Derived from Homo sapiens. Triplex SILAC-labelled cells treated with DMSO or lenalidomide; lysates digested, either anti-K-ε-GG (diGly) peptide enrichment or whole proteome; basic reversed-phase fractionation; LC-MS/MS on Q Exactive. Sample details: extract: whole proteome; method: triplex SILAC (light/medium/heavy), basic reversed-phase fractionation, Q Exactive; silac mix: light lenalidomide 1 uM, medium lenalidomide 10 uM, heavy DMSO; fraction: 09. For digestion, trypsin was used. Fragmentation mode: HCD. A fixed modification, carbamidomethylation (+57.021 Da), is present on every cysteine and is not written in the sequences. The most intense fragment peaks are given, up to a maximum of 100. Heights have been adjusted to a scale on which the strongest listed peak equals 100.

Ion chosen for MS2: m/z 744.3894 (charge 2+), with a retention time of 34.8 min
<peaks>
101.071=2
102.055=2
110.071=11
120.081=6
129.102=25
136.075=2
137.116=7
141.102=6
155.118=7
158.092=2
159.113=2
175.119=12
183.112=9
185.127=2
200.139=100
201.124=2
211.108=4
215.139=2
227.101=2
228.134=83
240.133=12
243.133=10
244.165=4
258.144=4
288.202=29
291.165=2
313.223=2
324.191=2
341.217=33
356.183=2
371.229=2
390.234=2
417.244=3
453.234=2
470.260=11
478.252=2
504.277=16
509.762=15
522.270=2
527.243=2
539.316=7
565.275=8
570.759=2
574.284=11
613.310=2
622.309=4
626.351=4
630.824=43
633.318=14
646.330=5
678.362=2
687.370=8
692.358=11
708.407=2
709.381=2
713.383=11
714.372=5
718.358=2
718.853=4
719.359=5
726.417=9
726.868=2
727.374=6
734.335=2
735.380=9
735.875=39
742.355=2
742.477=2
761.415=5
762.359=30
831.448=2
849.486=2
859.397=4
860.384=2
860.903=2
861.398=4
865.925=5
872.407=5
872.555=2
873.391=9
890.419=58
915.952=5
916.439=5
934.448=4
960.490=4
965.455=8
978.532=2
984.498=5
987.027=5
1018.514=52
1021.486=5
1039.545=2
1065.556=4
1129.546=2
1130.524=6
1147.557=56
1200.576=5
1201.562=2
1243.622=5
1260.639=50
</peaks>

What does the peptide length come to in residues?
12 amino acid residues.

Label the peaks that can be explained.
175.119 = y1 | 288.202 = y2 | 417.244 = y3 | 504.277 = y4 | 633.318 = y5 | 762.359 = y6 | 890.419 = y7 | 1018.514 = y8 | 509.762 = y8^2+ | 1147.557 = y9 | 574.284 = y9^2+ | 1260.639 = y10 | 630.824 = y10^2+ | 687.370 = y11^2+ | 228.134 = b2 | 341.217 = b3 | 470.260 = b4 | 726.417 = b6 | 984.498 = b8 | 1200.576 = b10 | 158.092 = y1-NH3 | 872.407 = y7-H2O | 873.391 = y7-NH3 | 1129.546 = y9-H2O | 1130.524 = y9-NH3 | 565.275 = y9-H2O^2+ | 1243.622 = y10-NH3 | 622.309 = y10-NH3^2+ | 678.362 = y11-H2O^2+ | 211.108 = b2-NH3 | 324.191 = b3-NH3 | 453.234 = b4-NH3 | 708.407 = b6-H2O | 709.381 = b6-NH3 | 200.139 = a2 | 313.223 = a3 | 735.380 = p-H2O^2+ | 735.875 = p-NH3^2+ | 215.139 = internal LE-CO | 240.133 = internal EK-H2O | 243.133 = internal LE | 258.144 = internal EK | 371.229 = internal LEK | 101.071 = immonium Q | 102.055 = immonium E

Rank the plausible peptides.
NILEKQEESELR, confident, 99%